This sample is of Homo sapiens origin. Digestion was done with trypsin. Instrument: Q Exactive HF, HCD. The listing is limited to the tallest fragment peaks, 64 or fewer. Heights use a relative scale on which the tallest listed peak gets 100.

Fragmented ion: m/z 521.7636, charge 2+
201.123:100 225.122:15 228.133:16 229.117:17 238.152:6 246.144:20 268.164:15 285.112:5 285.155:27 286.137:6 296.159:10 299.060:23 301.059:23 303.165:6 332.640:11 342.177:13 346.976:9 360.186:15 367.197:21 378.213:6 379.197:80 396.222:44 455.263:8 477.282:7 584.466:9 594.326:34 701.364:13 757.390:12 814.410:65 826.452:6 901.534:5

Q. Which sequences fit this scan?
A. DLGYGK[Acetyl]GYK (confidence 95%)

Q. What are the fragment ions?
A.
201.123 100 a2
225.122 15 unknown
228.133 16 int(GK[Acetyl])
229.117 17 b2
238.152 6 unknown
246.144 20 unknown
268.164 15 unknown
285.112 5 unknown
285.155 27 int(GK[Acetyl]G)
286.137 6 b3
296.159 10 unknown
299.060 23 unknown
301.059 23 unknown
303.165 6 unknown
332.640 11 unknown
342.177 13 unknown
346.976 9 unknown
360.186 15 unknown
367.197 21 y3
378.213 6 unknown
379.197 80 y6 2+
396.222 44 unknown
455.263 8 unknown
477.282 7 unknown
584.466 9 unknown
594.326 34 y5
701.364 13 unknown
757.390 12 y6
814.410 65 y7
826.452 6 unknown
901.534 5 unknown

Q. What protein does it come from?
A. ATPase WRNIP1 (WRNIP1, Q96S55), residues 628 to 636.

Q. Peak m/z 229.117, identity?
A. m/z 229.117 is identified as b2, representing the first 2 residues (DL), charge 1+.